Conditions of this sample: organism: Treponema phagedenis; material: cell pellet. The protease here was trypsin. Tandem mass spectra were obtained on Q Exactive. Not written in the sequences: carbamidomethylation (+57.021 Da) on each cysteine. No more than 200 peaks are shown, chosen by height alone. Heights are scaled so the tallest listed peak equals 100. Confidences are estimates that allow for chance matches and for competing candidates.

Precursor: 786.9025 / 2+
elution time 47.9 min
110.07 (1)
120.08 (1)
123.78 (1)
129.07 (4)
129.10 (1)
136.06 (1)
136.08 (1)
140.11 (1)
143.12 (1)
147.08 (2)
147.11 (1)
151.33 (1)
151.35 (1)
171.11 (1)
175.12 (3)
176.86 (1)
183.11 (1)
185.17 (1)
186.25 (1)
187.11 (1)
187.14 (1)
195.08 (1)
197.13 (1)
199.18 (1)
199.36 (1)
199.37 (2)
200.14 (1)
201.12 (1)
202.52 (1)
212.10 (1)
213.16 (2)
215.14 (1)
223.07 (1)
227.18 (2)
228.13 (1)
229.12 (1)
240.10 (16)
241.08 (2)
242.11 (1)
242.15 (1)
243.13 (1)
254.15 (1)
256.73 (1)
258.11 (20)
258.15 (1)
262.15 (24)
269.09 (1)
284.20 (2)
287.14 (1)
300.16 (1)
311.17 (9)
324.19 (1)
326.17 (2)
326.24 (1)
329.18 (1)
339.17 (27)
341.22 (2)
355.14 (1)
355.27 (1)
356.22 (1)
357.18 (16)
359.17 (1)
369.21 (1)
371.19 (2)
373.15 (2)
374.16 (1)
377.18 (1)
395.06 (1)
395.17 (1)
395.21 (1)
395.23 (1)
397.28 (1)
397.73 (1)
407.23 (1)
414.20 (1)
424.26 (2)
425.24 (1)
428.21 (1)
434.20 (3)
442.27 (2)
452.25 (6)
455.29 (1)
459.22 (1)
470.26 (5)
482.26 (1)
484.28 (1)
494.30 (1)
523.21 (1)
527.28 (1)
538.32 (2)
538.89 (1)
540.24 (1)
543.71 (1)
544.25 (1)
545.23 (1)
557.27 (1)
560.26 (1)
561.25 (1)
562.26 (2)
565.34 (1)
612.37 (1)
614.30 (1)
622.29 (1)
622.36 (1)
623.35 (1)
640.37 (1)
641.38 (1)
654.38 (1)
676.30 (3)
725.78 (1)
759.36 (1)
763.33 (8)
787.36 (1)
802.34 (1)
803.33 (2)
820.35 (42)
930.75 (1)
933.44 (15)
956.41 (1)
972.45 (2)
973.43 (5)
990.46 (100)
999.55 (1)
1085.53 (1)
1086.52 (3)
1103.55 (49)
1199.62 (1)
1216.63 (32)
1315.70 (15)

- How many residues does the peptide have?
  Number of residues: 15.

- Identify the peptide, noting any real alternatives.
  1) EQVLLGLGSNQGDSR (99%)

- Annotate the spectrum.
  143.12 [int(LG-CO)]; 171.11 [int(LG)]; 175.12 [y1]; 185.17 [int(VL-CO)]; 199.18 [int(LL-CO)]; 200.14 [int(QV-CO)]; 213.16 [int(VL)]; 227.18 [int(LL)]; 228.13 [int(QV)]; 240.10 [b2-H2O]; 241.08 [b2-NH3]; 258.11 [b2]; 258.15 [int(LGS)]; 262.15 [y2]; 284.20 [int(LLG)]; 326.24 [int(VLL)]; 329.18 [a3]; 339.17 [b3-H2O]; 341.22 [int(QVL)]; 357.18 [b3]; 359.17 [y3-H2O]; 377.18 [y3]; 397.28 [int(LLGL)]; 434.20 [y4]; 442.27 [a4]; 452.25 [b4-H2O]; 470.26 [b4]; 544.25 [y5-H2O]; 545.23 [y5-NH3]; 562.26 [y5]; 565.34 [b5-H2O]; 612.37 [a6]; 622.36 [b6-H2O]; 640.37 [b6]; 641.38 [b6 isotope]; 676.30 [y6]; 763.33 [y7]; 802.34 [y8-H2O]; 803.33 [y8-NH3]; 820.35 [y8]; 933.44 [y9]; 972.45 [y10-H2O]; 973.43 [y10-NH3]; 990.46 [y10]; 1085.53 [y11-H2O]; 1086.52 [y11-NH3]; 1103.55 [y11]; 1216.63 [y12]; 1315.70 [y13]